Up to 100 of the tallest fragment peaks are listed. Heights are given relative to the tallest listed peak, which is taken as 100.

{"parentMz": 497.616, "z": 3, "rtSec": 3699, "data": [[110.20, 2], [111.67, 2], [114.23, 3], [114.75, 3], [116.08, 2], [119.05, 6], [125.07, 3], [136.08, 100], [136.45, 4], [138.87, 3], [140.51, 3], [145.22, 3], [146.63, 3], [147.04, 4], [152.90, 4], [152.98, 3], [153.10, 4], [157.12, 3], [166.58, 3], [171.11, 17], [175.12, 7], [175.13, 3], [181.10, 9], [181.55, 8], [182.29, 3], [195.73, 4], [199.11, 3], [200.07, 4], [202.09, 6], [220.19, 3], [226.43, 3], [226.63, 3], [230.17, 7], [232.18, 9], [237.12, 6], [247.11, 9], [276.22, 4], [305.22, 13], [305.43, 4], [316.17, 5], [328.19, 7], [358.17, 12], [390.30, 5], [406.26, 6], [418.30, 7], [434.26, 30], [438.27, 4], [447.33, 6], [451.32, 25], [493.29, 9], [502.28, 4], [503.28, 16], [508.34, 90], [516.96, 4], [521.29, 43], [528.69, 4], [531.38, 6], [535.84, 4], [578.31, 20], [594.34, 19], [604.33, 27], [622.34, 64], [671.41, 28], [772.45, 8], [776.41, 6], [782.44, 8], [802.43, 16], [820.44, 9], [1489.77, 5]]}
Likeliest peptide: [TMTpro]-ESTPTYGK[TMTpro]
Confidence: secure, 99%
Molecular formula: C54[13C]14H109N11[15N]4O21; Calculated monoisotopic mass: 1489.8274 Da; Species: Mus musculus
Fragment assignments:
immonium Y: 136.08
internal TP-CO: 171.11
internal TP-H2O: 181.10
internal TP: 199.11
whole tag: 305.22
a1: 406.26
b1: 434.26
y1: 451.32
a2: 493.29
b2-H2O: 503.28
y2: 508.34
b2: 521.29
a3: 594.34
b3-H2O: 604.33
b3: 622.34
y3: 671.41
y4: 772.45
b5-H2O: 802.43
b5: 820.44

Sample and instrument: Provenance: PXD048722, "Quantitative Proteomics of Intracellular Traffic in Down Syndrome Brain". Sample species: Mus musculus. The sample: strain: Ts65Dn x B6C3F1 offspring; material: cerebral cortex synaptic fraction; extract: Triton-insoluble synaptic fraction. Digest: trypsin. Instrument used: Orbitrap Fusion.